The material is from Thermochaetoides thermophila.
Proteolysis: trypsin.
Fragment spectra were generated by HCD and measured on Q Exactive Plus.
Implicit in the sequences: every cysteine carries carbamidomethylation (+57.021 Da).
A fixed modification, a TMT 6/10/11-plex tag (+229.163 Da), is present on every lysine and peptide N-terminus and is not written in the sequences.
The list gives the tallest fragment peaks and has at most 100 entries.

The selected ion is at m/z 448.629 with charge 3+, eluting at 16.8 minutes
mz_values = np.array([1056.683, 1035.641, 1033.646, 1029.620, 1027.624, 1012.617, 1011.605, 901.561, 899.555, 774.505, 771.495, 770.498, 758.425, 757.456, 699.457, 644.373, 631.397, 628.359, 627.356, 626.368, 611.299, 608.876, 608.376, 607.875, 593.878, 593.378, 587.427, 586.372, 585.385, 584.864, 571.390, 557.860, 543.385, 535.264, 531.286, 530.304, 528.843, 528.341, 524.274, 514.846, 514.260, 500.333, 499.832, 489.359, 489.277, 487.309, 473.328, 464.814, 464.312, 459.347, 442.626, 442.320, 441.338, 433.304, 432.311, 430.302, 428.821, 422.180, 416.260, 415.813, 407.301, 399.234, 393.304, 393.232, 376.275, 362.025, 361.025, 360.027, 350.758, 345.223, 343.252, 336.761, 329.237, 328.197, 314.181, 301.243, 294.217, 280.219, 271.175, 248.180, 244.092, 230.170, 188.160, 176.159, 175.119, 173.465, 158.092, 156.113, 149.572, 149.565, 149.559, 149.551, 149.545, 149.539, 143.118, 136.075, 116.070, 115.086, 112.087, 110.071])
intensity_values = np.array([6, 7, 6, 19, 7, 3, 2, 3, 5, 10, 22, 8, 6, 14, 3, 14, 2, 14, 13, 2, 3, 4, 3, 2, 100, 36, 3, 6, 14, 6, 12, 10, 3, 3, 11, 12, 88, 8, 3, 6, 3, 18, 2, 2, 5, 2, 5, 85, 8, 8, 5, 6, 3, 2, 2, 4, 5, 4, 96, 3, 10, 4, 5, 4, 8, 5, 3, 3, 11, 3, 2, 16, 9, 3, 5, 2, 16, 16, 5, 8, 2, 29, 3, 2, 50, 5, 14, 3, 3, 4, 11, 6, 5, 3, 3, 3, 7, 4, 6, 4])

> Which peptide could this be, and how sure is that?
KILDAGIR - 99%

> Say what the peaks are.
112.087	imm R-NH3
158.092	y1-NH3
175.119	y1
230.170	tag ion
244.092	int. DAG
271.175	y2-NH3
294.217	b1(2+)
328.197	y3-NH3
345.223	y3
350.758	b2(2+)
399.234	y4-NH3
407.301	b3(2+)
416.260	y4
442.626	precursor-H2O(3+)
464.814	b4(2+)
500.333	b5(2+)
514.260	y5-NH3
528.843	b6(2+)
531.286	y5
585.385	b7(2+)
587.427	b1
644.373	y6
757.456	y7
1056.683	b6

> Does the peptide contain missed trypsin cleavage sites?
Missed after K1; count 1.